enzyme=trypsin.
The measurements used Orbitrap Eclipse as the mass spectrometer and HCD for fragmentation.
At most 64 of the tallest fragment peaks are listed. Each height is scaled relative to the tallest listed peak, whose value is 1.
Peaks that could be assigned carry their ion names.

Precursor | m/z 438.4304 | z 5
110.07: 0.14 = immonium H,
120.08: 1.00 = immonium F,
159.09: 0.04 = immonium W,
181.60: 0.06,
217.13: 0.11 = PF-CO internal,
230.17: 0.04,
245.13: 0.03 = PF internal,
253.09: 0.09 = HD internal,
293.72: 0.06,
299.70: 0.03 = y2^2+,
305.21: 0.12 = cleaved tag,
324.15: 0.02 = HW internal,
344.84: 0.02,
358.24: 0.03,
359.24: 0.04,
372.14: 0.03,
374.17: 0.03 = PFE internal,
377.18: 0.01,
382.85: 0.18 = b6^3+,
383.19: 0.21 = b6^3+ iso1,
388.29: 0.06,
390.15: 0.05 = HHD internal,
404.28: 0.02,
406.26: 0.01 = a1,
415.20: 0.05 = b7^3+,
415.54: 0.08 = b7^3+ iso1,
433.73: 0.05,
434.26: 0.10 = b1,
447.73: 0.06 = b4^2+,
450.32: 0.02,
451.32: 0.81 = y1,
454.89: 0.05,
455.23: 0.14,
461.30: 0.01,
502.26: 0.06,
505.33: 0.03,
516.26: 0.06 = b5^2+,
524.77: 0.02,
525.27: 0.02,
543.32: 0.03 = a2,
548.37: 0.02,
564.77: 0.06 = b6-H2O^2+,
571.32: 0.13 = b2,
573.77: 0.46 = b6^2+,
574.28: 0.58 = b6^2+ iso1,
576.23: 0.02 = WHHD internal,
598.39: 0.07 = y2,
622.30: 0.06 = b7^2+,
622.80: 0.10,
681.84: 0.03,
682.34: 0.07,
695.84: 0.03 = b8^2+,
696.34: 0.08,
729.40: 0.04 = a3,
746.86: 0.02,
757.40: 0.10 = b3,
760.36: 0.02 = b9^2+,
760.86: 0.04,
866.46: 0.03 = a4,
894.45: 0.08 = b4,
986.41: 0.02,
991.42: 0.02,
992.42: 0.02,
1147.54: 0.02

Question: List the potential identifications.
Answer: [TMTpro]-EHWHHDPFEAFK[TMTpro]
Conf.: confident, 99%

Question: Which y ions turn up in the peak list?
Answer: y1 and y2.